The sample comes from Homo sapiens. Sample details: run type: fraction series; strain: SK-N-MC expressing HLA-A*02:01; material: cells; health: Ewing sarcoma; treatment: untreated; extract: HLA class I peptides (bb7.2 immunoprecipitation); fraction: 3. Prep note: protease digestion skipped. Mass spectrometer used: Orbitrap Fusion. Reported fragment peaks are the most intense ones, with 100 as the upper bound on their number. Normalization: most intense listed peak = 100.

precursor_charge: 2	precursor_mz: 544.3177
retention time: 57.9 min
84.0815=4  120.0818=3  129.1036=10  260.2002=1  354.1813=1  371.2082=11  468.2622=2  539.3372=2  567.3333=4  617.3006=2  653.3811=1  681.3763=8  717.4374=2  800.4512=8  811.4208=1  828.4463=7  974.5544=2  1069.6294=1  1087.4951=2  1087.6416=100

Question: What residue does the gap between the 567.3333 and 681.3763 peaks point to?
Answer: The gap amounts to 114.0430; the matching residue is asparagine (N) at residue mass 114.0429.

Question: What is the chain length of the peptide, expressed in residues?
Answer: 9 amino acid residues.

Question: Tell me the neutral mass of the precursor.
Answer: A neutral mass of 1086.621 Da follows from (m/z − 1.00728) × 2.

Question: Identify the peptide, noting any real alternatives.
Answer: RVDPVNFKL
Posterior probability: 0.99
Close rivals: none found

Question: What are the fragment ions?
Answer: 260.2002: y2+ | 717.4374: y6+ | 371.2082: b3+ | 468.2622: b4+ | 567.3333: b5+ | 681.3763: b6+ | 828.4463: b7+ | 354.1813: b3-NH3+ | 811.4208: b7-NH3+ | 539.3372: a5+ | 653.3811: a6+ | 800.4512: a7+ | 1087.6416: parent+ | 84.0815: immonium K-NH3 | 120.0818: immonium F

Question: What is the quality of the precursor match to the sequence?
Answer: The m/z calculates to 544.3166, so the error is +2.1 ppm.